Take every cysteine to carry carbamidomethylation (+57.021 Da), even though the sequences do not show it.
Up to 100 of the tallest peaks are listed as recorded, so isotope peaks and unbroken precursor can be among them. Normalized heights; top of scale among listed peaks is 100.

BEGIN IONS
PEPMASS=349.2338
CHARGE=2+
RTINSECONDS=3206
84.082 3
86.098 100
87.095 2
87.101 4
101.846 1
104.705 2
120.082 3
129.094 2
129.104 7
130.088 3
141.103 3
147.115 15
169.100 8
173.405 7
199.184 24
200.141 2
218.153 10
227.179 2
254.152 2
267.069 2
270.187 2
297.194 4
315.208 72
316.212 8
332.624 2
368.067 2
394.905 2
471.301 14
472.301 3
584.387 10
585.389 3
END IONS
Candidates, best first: {"ILGVPAK": 0.99}
Modified residues: none
Elemental formula: C33H60N8O8
Theoretical neutral mass: 696.4534 Da
Precursor mass error: -0.5 ppm
Backbone bonds with an ion: 5 of 6
Observed mass: 696.453 Da
Order taken from the database: G3-V4
Explained peaks:
- immonium K-NH3, 84.082
- immonium L/I, 86.098
- immonium L/I M+1, 87.101
- y1-H2O+, 129.104
- y1-NH3+, 130.088
- internal PA-CO, 141.103
- y1+, 147.115
- internal PA, 169.100
- a2+, 199.184
- y2-H2O+, 200.141
- y2+, 218.153
- b2+, 227.179
- internal GVP, 254.152
- internal LGV, 270.187
- y3+, 315.208
- y3+ M+1, 316.212
- y5+, 471.301
- y5+ M+1, 472.301
- y6+, 584.387
- y6+ M+1, 585.389

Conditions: Species: Ferrimicrobium acidiphilum DSM 19497. Peptides were generated by digestion with trypsin. Fragment spectra were generated by HCD and measured on Orbitrap Fusion.